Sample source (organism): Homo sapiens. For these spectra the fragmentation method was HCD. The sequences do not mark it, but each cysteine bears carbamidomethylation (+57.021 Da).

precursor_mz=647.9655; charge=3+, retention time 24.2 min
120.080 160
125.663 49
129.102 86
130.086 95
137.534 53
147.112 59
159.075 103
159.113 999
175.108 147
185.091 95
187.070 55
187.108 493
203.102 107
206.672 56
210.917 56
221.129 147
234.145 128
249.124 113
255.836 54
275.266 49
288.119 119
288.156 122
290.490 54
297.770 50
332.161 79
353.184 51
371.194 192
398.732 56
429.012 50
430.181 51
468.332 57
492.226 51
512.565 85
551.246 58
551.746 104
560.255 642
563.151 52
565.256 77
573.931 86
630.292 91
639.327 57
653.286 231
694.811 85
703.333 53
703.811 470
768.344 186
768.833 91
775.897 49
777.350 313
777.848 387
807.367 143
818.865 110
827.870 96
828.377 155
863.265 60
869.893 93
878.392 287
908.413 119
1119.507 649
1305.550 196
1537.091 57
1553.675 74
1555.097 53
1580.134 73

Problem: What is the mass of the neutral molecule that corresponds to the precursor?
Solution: Evaluating 3 × (m/z − 1.00728) gives 1940.875 Da.

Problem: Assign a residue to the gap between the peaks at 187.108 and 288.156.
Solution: The separation is 101.048, consistent with threonine (T) at residue mass 101.048.

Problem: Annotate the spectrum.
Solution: 147.112 y1, 234.145 y2, 807.367 y6, 908.413 y7, 1119.507 y9, 560.255 y9 2+, 1305.550 y11, 653.286 y11 2+, 703.811 y12 2+, 1553.675 y13, 777.350 y13 2+, 827.870 y14 2+, 878.392 y15 2+, 187.108 b2, 288.156 b3, 129.102 y1-H2O, 130.086 y1-NH3, 630.292 y5-NH3, 551.246 y9-H2O 2+, 551.746 y9-NH3 2+, 694.811 y12-H2O 2+, 768.344 y13-H2O 2+, 768.833 y13-NH3 2+, 818.865 y14-H2O 2+, 869.893 y15-NH3 2+, 371.194 b4-H2O, 159.113 a2, 159.075 int. TG, 175.108 int. TT-CO, 185.091 int. TT-H2O, 187.070 int. GE, 203.102 int. TT, 221.129 int. TF-CO, 249.124 int. TF, 288.119 int. TGE, 120.080 imm F, 777.848 y13 2+ 13C, 828.377 y14 2+ 13C

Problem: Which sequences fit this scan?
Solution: SVTTFTGEPNTCPRCSK, very high

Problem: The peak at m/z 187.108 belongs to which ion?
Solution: At m/z 187.108: b2, corresponding to the first 2 residues (SV), charge 1+.

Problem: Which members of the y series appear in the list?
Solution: y1, y2, y6, y7, y9, y11, y12, y13, y14 and y15.

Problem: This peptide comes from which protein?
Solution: Cysteine-rich protein 2 (CRIP2, P52943), residues 115 to 131.